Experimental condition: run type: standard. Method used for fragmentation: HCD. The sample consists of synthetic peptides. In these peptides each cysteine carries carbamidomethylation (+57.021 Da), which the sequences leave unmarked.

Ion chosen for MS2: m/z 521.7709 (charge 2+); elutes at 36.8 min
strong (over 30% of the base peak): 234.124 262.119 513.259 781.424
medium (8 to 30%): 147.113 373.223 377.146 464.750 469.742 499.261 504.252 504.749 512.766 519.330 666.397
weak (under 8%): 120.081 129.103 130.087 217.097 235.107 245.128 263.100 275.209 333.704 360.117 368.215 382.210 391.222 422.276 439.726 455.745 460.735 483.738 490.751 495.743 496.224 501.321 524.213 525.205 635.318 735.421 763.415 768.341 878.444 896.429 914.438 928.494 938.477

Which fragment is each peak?
147.11 [y1] | 275.21 [y2] | 422.28 [y3] | 519.33 [y4] | 666.40 [y5] | 333.70 [y5++] | 781.42 [y6] | 928.49 [y7] | 464.75 [y7++] | 262.12 [b2] | 377.15 [b3] | 524.21 [b4] | 768.34 [b6] | 896.43 [b7] | 129.10 [y1-H2O] | 130.09 [y1-NH3] | 501.32 [y4-H2O] | 763.42 [y6-H2O] | 382.21 [y6-H2O++] | 455.75 [y7-H2O++] | 360.12 [b3-NH3] | 234.12 [a2] | 512.77 [precursor-H2O++] | 513.26 [precursor-NH3++] | 245.13 [int(FP)] | 373.22 [int(PFK)] | 120.08 [imm F]

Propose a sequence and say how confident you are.
NFDFPFKK (high, 99%)

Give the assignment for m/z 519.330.
The peak at m/z 519.330 is the ion y4, which here means the last 4 residues (PFKK), charge 1+.

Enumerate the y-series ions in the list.
y1, y2, y3, y4, y5, y6 and y7.